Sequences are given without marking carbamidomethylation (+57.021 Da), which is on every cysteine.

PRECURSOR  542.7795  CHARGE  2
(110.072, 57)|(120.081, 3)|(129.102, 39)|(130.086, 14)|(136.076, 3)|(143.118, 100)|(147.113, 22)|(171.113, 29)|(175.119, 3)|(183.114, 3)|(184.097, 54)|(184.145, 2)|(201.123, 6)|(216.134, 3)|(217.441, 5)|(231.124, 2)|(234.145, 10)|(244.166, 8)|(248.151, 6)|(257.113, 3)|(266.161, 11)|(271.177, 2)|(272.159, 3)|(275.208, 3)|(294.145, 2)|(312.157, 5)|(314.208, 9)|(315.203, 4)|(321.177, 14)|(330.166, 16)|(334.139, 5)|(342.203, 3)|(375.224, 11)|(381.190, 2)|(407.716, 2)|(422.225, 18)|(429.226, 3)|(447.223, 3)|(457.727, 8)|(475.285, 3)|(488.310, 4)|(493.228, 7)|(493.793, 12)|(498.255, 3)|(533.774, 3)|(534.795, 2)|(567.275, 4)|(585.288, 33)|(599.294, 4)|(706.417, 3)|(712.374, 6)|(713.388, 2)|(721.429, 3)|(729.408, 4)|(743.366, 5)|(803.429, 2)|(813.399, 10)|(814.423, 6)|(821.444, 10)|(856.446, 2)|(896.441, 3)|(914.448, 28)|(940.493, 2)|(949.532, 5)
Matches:
* AVTK[Succinyl]YTSSK, 0.99
Modified residues: succinylation on K4
Matched intensity: 59%
Cleavages seen: 7 of 8
Neutral mass: 1083.544 Da
Assigned peaks:
(110.072, 57) (?)|(120.081, 3) (?)|(129.102, 39) (y1-H2O)|(130.086, 14) (y1-NH3)|(136.076, 3) (Imm-Y)|(143.118, 100) (a2)|(147.113, 22) (y1)|(171.113, 29) (b2)|(175.119, 3) (?)|(183.114, 3) (internal-VT-H2O)|(184.097, 54) (?)|(184.145, 2) (?)|(201.123, 6) (internal-VT)|(216.134, 3) (y2-H2O)|(217.441, 5) (?)|(231.124, 2) (?)|(234.145, 10) (y2)|(244.166, 8) (a3)|(248.151, 6) (?)|(257.113, 3) (?)|(266.161, 11) (?)|(271.177, 2) (?)|(272.159, 3) (b3)|(275.208, 3) (?)|(294.145, 2) (?)|(312.157, 5) (internal-TK[Succinyl]-H2O)|(314.208, 9) (?)|(315.203, 4) (?)|(321.177, 14) (y3)|(330.166, 16) (internal-TK[Succinyl])|(334.139, 5) (?)|(342.203, 3) (?)|(375.224, 11) (?)|(381.190, 2) (?)|(407.716, 2) (?)|(422.225, 18) (y4)|(429.226, 3) (?)|(447.223, 3) (?)|(457.727, 8) (y7++)|(475.285, 3) (?)|(488.310, 4) (?)|(493.228, 7) (internal-TK[Succinyl]Y)|(493.793, 12) (?)|(498.255, 3) (y8-H2O++)|(533.774, 3) (prec-H2O++)|(534.795, 2) (?)|(567.275, 4) (y5-H2O)|(585.288, 33) (y5)|(599.294, 4) (?)|(706.417, 3) (?)|(712.374, 6) (?)|(713.388, 2) (?)|(721.429, 3) (?)|(729.408, 4) (?)|(743.366, 5) (?)|(803.429, 2) (?)|(813.399, 10) (y6)|(814.423, 6) (?)|(821.444, 10) (?)|(856.446, 2) (?)|(896.441, 3) (y7-H2O)|(914.448, 28) (y7)|(940.493, 2) (?)|(949.532, 5) (?)

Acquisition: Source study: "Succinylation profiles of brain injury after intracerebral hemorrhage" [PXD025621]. The analysed material came from Mus musculus. The protein sample was treated with trypsin for digestion. For these measurements the instrument was Q Exactive HF and fragmentation was done by HCD.